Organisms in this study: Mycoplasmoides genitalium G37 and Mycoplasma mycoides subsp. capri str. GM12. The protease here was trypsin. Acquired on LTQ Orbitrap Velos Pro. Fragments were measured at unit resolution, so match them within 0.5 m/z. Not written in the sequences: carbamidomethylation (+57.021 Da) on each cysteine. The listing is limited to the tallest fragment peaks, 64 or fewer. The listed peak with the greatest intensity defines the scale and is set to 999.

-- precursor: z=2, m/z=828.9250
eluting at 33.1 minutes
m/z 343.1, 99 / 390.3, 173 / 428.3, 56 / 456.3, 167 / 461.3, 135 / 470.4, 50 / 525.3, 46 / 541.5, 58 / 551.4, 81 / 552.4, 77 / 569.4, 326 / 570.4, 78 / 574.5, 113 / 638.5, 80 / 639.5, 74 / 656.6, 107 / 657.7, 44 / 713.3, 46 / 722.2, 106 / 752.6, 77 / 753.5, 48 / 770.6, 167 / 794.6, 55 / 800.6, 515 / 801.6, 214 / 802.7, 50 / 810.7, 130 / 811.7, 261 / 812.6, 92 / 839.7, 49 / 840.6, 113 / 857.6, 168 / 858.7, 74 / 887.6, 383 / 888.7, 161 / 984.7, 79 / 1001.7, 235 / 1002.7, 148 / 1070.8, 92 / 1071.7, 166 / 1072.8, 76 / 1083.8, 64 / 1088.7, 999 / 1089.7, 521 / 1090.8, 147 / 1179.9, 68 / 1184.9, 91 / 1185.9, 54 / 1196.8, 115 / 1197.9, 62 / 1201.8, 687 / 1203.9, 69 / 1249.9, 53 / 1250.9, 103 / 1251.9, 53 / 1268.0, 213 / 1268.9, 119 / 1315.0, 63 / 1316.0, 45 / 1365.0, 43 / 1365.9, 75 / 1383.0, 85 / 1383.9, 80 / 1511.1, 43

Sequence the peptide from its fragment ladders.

Taking the precursor at m/z 828.9250 with its charge of 2+, we get a neutral mass of 1655.835 Da.

y-ion series, C-terminus onward, starting at 19.018 (water plus a proton):
y 390.3: +371.3 = an unassigned stretch
y 461.3: +71.0 = A
y 574.5: +113.2 = L/I
y 800.6: +226.1 = perhaps E + P, or L/I + L/I (order unknown)
y 887.6: +87.0 = S
y 1001.7: +114.1 = N
y 1088.7: +87.0 = S
y 1201.8: +113.1 = L/I
y 1315.0: +113.2 = L/I
From the last y ion to the whole peptide (MH+): 341.8 = perhaps R + W (order unknown)

The b series goes from the N-terminus, and its starting value is a proton (1.007):
b 343.1: +342.1 = perhaps R + W (order unknown)
b 456.3: +113.2 = L/I
b 569.4: +113.1 = L/I
b 656.6: +87.2 = S
b 770.6: +114.0 = N
b 857.6: +87.0 = S
b 1083.8: +226.2 = perhaps E + P, or L/I + L/I (order unknown)
b 1196.8: +113.0 = L/I
b 1268.0: +71.2 = A
b 1383.0: +115.0 = D
b 1511.1: +128.1 = K/Q
MH+ less water exceeds the last b ion by 127.7, corresponding to K/Q

That gives [342.1 Da]LLSNS[226.2 Da]LAD(K/Q)(K/Q); these steps do not settle the rest. Any L could be I.

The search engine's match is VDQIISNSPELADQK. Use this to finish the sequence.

342.1: VDQ, 342.154 by calculation
226.2: PE, 226.095 by calculation
Whole peptide: calculated 1655.837 Da, measured 1655.835.

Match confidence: high
Fragment assignments: 343.1 -> b3, 390.3 -> y3, 428.3 -> a4, 456.3 -> b4, 461.3 -> y4, 541.5 -> a5, 551.4 -> b5-H2O, 569.4 -> b5, 570.4 -> b5 isotope, 574.5 -> y5, 638.5 -> b6-H2O, 656.6 -> b6, 657.7 -> b6 isotope, 722.2 -> y13++, 752.6 -> b7-H2O, 770.6 -> b7, 800.6 -> y7, 801.6 -> y7 isotope, 839.7 -> b8-H2O, 840.6 -> b8-NH3, 857.6 -> b8, 858.7 -> b8 isotope, 887.6 -> y8, 888.7 -> y8 isotope, 984.7 -> y9-NH3, 1001.7 -> y9, 1002.7 -> y9 isotope, 1070.8 -> y10-H2O, 1071.7 -> y10-NH3, 1072.8 -> y10-NH3 isotope, 1083.8 -> b10, 1088.7 -> y10, 1089.7 -> y10 isotope, 1179.9 -> b11-NH3, 1184.9 -> y11-NH3, 1185.9 -> y11-NH3 isotope, 1196.8 -> b11, 1197.9 -> b11 isotope, 1201.8 -> y11, 1249.9 -> b12-H2O, 1250.9 -> b12-NH3, 1251.9 -> b12-NH3 isotope, 1268.0 -> b12, 1268.9 -> b12 isotope, 1315.0 -> y12, 1316.0 -> y12 isotope, 1365.0 -> b13-H2O, 1365.9 -> b13-NH3, 1383.0 -> b13, 1383.9 -> b13 isotope, 1511.1 -> b14